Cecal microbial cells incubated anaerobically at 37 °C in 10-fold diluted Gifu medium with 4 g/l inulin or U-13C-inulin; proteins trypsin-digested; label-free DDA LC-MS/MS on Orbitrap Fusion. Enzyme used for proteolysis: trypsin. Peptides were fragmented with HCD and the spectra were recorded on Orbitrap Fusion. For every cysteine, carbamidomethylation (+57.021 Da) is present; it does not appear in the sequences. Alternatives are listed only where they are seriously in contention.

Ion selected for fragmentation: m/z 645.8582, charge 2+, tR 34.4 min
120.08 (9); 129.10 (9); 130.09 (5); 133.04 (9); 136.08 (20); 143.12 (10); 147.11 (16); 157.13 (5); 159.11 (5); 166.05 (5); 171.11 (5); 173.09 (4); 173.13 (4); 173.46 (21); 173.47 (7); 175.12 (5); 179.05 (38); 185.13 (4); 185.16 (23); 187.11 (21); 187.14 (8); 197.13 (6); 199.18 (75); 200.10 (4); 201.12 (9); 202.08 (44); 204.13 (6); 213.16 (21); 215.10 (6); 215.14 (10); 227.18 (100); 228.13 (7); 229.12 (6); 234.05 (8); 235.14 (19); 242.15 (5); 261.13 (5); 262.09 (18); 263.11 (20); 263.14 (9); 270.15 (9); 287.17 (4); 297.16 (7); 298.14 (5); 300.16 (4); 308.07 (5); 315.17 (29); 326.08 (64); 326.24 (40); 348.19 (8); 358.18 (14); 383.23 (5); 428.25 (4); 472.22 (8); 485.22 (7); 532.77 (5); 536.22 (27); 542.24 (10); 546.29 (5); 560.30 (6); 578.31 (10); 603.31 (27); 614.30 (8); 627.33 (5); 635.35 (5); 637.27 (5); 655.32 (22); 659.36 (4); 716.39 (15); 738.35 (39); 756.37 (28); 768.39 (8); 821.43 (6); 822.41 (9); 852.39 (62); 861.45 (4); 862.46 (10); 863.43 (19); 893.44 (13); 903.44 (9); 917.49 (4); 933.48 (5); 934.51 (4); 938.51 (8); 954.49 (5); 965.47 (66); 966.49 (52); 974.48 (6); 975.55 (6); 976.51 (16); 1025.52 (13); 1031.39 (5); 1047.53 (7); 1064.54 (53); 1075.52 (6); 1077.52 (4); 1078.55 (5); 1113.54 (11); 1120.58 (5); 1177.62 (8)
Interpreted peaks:
ion	m/z
b2	227.18
a2	199.18
y9	965.47
y8	852.39
y10	1064.54
b3	326.24
y1	147.11
y6	578.31
imm. C(cam)	133.04
y1-H2O	129.10
y11	1177.62
y6-H2O	560.30
y1-NH3	130.09
y10^2+	532.77
Candidates, best first:
1. ILVINCGSSSLK (0.30)
2. ILVLNCGSSSLK (0.30)
3. ILVLNCGSSSIK (0.30)